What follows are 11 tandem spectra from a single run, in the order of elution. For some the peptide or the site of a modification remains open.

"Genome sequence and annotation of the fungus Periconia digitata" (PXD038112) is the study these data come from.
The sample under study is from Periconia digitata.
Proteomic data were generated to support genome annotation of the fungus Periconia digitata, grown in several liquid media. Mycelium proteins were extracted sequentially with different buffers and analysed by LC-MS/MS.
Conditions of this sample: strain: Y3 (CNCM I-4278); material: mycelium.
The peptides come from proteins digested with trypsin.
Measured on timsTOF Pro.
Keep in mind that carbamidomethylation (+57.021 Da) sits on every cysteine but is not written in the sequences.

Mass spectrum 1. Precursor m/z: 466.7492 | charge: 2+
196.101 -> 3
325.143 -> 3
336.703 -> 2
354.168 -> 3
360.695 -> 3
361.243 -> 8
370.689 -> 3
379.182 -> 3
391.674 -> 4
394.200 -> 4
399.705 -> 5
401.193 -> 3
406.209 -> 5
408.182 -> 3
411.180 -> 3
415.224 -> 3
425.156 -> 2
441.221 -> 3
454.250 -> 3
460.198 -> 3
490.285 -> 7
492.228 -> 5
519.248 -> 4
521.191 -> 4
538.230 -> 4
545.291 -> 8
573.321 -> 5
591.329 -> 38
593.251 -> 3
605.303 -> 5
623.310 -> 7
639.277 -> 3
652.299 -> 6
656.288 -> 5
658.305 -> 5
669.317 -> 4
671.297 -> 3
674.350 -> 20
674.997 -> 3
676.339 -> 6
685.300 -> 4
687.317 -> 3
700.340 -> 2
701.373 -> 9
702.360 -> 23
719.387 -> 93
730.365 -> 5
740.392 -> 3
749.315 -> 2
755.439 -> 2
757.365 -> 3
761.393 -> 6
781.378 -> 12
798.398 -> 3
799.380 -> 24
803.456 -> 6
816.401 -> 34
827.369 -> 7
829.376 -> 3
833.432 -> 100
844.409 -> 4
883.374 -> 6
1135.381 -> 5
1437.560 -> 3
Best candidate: VNQTETIK
Confidence: 99%
Chemical formula: C39H69N11O15
Error: -14.6 ppm
Bond coverage: 5 of 7
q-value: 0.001
Ions assigned:
y3: 361.243
y4: 490.285
y5: 591.329
y6: 719.387
y7: 833.432
y5-H2O: 573.321
y6-H2O: 701.373
y6-NH3: 702.360
y7-NH3: 816.401
b6-NH3: 656.288
internal-QTET: 460.198

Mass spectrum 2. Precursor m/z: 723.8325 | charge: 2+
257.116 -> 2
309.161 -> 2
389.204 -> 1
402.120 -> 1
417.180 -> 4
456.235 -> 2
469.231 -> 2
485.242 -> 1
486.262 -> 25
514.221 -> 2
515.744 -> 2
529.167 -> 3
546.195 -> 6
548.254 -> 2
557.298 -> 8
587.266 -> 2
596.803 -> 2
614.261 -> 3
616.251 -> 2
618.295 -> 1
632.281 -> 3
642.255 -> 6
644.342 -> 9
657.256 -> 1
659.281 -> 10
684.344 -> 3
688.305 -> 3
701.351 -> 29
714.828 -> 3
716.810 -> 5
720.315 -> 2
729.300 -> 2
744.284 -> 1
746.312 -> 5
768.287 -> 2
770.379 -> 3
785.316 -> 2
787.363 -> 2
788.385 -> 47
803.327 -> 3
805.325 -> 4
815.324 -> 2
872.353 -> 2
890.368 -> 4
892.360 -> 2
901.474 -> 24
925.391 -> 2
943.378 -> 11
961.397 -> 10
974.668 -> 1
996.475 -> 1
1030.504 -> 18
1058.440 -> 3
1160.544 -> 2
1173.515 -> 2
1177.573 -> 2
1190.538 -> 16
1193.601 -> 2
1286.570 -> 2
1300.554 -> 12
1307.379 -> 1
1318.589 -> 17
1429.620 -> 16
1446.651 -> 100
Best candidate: AGQCELSGSAPNQK
Confidence: 99%
Chemical formula: C57H95N19O23S
Error: -4.5 ppm
Bond coverage: 12 of 13
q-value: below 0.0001
Ions assigned:
y3: 389.204
y4: 486.262
y5: 557.298
y6: 644.342
y7: 701.351
y8: 788.385
y9: 901.474
y10: 1030.504
y11: 1190.538
y12: 1318.589
y13++: 688.305
b5: 546.195
b6: 659.281
b7: 746.312
b8: 803.327
b9: 890.368
b10: 961.397
b11: 1058.440
b13: 1300.554
y4-NH3: 469.231
y7-NH3: 684.344
y8-H2O: 770.379
y11-NH3: 1173.515
y11-NH3++: 587.266
b5-NH3: 529.167
b6-NH3: 642.255
b7-NH3: 729.300
b8-H2O: 785.316
b9-H2O: 872.353
b10-H2O: 943.378
precursor-H2O++: 714.828
precursor: 1446.651

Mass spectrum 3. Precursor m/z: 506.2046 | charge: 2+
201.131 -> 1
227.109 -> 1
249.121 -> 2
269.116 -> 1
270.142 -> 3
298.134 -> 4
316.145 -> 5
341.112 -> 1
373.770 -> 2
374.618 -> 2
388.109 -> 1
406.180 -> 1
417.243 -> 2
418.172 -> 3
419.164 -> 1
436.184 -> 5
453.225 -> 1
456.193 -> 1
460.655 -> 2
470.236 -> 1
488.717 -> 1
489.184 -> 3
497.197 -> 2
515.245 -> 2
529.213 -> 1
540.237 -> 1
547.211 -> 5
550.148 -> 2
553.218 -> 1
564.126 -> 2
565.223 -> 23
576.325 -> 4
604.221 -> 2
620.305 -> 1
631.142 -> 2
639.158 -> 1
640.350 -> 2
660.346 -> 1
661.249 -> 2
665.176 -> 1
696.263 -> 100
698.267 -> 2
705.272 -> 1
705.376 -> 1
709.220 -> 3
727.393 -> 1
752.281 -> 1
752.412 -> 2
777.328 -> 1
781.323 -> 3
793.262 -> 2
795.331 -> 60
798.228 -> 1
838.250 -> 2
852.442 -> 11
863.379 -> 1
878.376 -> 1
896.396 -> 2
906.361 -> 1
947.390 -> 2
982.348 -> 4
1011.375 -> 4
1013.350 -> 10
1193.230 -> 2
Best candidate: DTVMEECK
Confidence: 99%
Chemical formula: C39H66N10O17S2
Error: -10.1 ppm
Bond coverage: 5 of 7
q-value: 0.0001
Ions assigned:
y3: 436.184
y4: 565.223
y5: 696.263
y6: 795.331
b3: 316.145
b6: 705.272
y3-H2O: 418.172
y4-H2O: 547.211
y6-H2O: 777.328
y7-H2O: 878.376
b3-H2O: 298.134
precursor-H2O++: 497.197

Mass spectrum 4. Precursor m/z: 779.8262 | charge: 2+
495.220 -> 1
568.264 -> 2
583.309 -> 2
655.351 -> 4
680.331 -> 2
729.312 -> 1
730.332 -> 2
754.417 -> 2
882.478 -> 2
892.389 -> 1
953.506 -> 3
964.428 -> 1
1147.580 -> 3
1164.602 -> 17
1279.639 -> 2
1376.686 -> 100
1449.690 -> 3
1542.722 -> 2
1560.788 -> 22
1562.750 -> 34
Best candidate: YM[+15.9949]GEVAYYTTGCK
Confidence: 60%
Ions assigned:
y6: 729.312
y7: 892.389

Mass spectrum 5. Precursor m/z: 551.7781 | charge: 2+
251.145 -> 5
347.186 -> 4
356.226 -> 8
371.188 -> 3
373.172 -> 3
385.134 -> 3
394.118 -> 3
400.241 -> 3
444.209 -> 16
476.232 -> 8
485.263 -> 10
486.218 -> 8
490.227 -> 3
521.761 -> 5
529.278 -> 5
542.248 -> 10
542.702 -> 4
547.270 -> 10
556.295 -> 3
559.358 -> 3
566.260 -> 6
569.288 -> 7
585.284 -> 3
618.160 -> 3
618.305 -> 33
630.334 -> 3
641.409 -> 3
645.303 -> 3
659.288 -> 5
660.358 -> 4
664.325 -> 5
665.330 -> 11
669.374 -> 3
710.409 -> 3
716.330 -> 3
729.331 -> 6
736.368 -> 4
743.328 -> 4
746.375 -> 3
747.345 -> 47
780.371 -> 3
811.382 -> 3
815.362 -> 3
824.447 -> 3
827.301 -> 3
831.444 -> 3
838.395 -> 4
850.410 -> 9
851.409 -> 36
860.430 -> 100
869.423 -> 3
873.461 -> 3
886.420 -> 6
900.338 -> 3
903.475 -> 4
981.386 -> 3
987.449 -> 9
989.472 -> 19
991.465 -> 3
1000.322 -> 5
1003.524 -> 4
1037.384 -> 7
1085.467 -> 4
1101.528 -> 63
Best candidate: LELEAAEEAK
Confidence: 99%
Chemical formula: C47H79N11O19
Error: -12.4 ppm
Bond coverage: 7 of 9
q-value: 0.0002
Ions assigned:
y3: 347.186
y4: 476.232
y5: 547.270
y6: 618.305
y7: 747.345
y8: 860.430
y9: 989.472
b4: 485.263
b5: 556.295
y7-H2O: 729.331

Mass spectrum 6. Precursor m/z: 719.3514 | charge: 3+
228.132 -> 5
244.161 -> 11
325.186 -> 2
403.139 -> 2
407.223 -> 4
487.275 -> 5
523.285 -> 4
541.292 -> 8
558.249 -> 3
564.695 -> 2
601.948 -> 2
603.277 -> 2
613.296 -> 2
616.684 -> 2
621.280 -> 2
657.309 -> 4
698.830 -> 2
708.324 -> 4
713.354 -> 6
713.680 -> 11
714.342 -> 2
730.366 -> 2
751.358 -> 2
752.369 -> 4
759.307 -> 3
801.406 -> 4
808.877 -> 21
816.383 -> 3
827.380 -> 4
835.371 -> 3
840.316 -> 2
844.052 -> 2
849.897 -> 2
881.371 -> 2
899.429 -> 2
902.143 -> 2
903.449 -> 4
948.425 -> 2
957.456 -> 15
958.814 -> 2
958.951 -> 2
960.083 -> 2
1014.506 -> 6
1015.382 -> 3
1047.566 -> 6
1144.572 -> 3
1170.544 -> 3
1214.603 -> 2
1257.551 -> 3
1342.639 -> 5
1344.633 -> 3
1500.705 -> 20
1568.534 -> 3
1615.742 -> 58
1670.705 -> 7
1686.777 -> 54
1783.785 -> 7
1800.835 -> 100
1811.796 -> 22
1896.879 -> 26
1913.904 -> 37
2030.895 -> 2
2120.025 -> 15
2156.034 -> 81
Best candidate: ELINADSAEAQNVAQDKDPK
Confidence: 99%
Chemical formula: C89H146N26O36
Error: -3.2 ppm
Bond coverage: 12 of 19
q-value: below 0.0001
Ions assigned:
y2: 244.161
y4: 487.275
y6: 730.366
y7: 801.406
y9: 1014.506
y12: 1342.639
y14: 1500.705
y15: 1615.742
y16: 1686.777
y17: 1800.835
y18: 1913.904
y18++: 957.456
b5: 541.292
b17++: 899.429
y13-NH3++: 698.830
y16-NH3++: 835.371
y17-NH3: 1783.785
y18-NH3: 1896.879
b5-H2O: 523.285
b18-NH3++: 948.425
precursor-H2O+++: 713.354
precursor-NH3+++: 713.680
precursor: 2156.034
internal-IN: 228.132
internal-DSAE: 403.139

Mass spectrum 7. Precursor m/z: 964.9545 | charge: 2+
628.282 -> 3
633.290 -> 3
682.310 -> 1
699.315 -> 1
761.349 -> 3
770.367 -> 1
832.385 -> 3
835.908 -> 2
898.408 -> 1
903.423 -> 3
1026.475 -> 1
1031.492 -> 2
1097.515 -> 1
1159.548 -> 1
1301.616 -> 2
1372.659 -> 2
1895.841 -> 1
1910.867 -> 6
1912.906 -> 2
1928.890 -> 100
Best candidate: EELGQAAAQQAAQQASGDR
Confidence: 99%
Chemical formula: C76H125N27O32
Error: -2.0 ppm
Bond coverage: 10 of 18
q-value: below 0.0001
Ions assigned:
y6: 633.290
y7: 761.349
y8: 832.385
y9: 903.423
y10: 1031.492
y11: 1159.548
y13: 1301.616
y14: 1372.659
y17++: 835.908
b6: 628.282
b7: 699.315
b8: 770.367
b9: 898.408
b10: 1026.475
b11: 1097.515
b7-NH3: 682.310
precursor: 1928.890

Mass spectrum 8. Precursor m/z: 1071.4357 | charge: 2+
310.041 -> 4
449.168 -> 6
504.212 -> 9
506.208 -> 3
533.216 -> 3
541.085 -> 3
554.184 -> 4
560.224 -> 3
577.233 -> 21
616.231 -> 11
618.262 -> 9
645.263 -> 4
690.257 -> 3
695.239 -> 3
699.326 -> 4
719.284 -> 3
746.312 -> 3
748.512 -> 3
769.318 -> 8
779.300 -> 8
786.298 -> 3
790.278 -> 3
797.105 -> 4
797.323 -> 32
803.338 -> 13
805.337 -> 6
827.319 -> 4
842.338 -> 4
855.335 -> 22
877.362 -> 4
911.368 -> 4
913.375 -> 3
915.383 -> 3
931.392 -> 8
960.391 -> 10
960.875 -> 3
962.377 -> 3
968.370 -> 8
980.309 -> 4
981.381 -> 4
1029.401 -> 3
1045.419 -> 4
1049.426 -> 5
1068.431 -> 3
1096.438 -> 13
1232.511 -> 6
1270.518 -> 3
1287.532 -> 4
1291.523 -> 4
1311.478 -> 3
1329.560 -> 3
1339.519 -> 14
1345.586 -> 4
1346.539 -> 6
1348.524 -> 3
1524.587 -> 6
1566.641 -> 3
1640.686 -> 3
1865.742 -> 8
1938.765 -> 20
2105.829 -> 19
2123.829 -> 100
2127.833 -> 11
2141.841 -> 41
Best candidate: GGYGGGQGYGGGQDQGQNGGGQW
Confidence: 90%
Chemical formula: C88H120N30O34
Error: -0.7 ppm
Bond coverage: 11 of 22
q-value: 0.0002
Ions assigned:
y5: 504.212
y6: 618.262
y7: 746.312
y8: 803.338
y9: 931.392
b6: 449.168
b7: 577.233
b9: 797.323
b11: 911.368
b12: 968.370
b13: 1096.438
b15: 1339.519
b17: 1524.587
y8-NH3: 786.298
y10-NH3: 1029.401
y13-H2O: 1270.518
b8-H2O: 616.231
b9-H2O: 779.300
a9: 769.318
precursor: 2141.841

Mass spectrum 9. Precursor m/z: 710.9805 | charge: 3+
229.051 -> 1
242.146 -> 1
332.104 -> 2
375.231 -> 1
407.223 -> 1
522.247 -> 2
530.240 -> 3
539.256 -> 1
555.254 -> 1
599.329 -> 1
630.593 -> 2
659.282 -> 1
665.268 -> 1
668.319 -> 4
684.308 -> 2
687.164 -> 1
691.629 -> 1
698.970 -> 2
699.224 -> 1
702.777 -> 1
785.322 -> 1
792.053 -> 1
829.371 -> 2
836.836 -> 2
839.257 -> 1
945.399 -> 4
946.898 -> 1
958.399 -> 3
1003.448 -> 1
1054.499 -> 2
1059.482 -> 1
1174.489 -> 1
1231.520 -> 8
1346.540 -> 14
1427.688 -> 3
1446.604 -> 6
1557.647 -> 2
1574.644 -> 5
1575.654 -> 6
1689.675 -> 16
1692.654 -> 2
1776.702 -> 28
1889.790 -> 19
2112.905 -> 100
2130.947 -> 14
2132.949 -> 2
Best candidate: QLLSDEVDGDTEDDSHISR
Confidence: 99%
Chemical formula: C85H135N25O39
Error: -7.1 ppm
Bond coverage: 11 of 18
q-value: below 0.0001
Ions assigned:
y3: 375.231
y5: 599.329
y7: 829.371
y9: 1059.482
y9++: 530.240
y10: 1174.489
y11: 1231.520
y12: 1346.540
y14: 1574.644
y15: 1689.675
y16: 1776.702
y17: 1889.790
y17++: 945.399
b2: 242.146
y12-NH3++: 665.268
y14-NH3: 1557.647
y15-NH3++: 836.836
b6-H2O: 668.319
y14 iso1: 1575.654

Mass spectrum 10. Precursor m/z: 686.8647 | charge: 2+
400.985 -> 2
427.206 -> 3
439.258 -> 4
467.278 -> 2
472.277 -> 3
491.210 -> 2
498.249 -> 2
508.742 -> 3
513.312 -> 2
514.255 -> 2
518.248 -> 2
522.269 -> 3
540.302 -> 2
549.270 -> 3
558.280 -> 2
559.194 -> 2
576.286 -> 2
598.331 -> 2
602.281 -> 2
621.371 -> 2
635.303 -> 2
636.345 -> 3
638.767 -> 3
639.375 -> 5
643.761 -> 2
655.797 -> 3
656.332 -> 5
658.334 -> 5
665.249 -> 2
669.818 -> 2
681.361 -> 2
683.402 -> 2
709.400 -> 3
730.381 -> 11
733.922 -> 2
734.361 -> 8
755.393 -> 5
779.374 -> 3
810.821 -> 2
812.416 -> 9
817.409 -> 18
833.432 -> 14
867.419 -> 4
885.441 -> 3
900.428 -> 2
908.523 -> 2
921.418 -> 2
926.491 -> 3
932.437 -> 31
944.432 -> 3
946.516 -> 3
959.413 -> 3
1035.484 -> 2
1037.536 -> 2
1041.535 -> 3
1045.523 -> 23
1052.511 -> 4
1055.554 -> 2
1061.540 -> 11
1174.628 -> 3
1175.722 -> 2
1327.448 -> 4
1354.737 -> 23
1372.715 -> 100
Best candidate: TPLDLVSVTQGDK
Confidence: 90%
Chemical formula: C59H101N15O22
Error: -7.1 ppm
Bond coverage: 6 of 12
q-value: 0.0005
Ions assigned:
y7: 734.361
y8: 833.432
y9: 946.516
y10: 1061.540
y11: 1174.628
y12++: 636.345
b5: 540.302
b6: 639.375
y10-H2O++: 522.269
b10-NH3: 1037.536
Further peaks fit a co-eluting peptide: ESIIDSADQALGR (2+, m/z 687.84): y7 730.381, y8 817.409, y9 932.437, y10 1045.523

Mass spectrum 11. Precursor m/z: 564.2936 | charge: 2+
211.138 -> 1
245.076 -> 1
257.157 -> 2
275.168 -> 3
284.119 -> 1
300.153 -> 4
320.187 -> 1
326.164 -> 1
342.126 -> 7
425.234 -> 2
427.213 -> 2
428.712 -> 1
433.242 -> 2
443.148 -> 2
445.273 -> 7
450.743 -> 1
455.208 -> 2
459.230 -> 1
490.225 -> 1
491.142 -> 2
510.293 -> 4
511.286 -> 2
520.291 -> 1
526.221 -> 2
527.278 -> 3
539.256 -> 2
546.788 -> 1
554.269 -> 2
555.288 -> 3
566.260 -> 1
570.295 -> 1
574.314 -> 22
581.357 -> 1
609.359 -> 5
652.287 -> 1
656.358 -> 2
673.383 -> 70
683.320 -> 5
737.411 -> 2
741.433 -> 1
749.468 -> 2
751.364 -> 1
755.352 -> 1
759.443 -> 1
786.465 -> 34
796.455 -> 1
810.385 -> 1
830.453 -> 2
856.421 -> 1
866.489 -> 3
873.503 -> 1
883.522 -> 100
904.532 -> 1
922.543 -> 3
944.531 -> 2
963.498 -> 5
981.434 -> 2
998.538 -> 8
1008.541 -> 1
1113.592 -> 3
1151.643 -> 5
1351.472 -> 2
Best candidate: [+42.0106]-SDPIVEAVQK
Confidence: 99%
Chemical formula: C49H82N12O18
Error: -12.7 ppm
Bond coverage: 7 of 9
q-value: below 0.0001
Ions assigned:
y2: 275.168
y4: 445.273
y5: 574.314
y6: 673.383
y7: 786.465
y8: 883.522
y9: 998.538
b2: 245.076
b3: 342.126
b4: 455.208
b5: 554.269
b6: 683.320
y2-H2O: 257.157
y6-NH3: 656.358
y8-NH3: 866.489
a4: 427.213
precursor-H2O++: 555.288
internal-VEA: 300.153
internal-DPIV: 425.234
internal-PIVEAV: 609.359